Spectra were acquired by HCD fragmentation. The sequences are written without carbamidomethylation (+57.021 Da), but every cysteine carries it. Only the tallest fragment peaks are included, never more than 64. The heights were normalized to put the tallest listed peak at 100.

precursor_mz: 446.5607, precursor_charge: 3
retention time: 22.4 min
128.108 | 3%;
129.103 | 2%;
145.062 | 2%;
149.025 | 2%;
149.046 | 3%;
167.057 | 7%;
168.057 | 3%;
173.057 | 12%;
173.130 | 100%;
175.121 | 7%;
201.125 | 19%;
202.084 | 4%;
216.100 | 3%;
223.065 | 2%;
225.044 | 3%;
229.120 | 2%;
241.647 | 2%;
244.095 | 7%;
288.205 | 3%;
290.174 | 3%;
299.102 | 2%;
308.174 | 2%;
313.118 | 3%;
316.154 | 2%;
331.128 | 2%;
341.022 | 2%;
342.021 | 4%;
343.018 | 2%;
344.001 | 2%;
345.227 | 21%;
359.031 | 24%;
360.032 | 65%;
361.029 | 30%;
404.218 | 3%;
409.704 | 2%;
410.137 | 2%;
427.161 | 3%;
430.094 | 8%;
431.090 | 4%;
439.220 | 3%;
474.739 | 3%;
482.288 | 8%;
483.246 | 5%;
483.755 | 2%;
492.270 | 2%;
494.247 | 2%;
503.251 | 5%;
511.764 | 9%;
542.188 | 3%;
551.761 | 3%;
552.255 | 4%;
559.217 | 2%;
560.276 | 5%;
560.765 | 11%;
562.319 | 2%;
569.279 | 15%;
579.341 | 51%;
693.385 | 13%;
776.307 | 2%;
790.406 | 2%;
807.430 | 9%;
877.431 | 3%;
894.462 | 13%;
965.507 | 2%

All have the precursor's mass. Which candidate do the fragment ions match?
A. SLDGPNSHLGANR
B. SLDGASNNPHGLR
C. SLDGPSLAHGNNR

The answer is B.

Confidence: 99%
Fragment matches: 145.062 = internal DG-CO | 173.057 = internal DG | 173.130 = a2 | 175.121 = y1 | 201.125 = b2 | 202.084 = internal SN | 216.100 = internal GAS | 229.120 = internal LD | 241.647 = y4++ | 244.095 = internal DGA | 288.205 = y2 | 290.174 = y5++ | 308.174 = internal HGL | 316.154 = b3 | 331.128 = internal DGAS | 345.227 = y3 | 404.218 = y7++ | 439.220 = y8-NH3++ | 474.739 = y9-NH3++ | 482.288 = y4 | 503.251 = y10-NH3++ | 511.764 = y10++ | 560.276 = y11-H2O++ | 560.765 = y11-NH3++ | 562.319 = y5-NH3 | 569.279 = y11++ | 579.341 = y5 | 693.385 = y6 | 790.406 = y7-NH3 | 807.430 = y7 | 877.431 = y8-NH3 | 894.462 = y8 | 965.507 = y9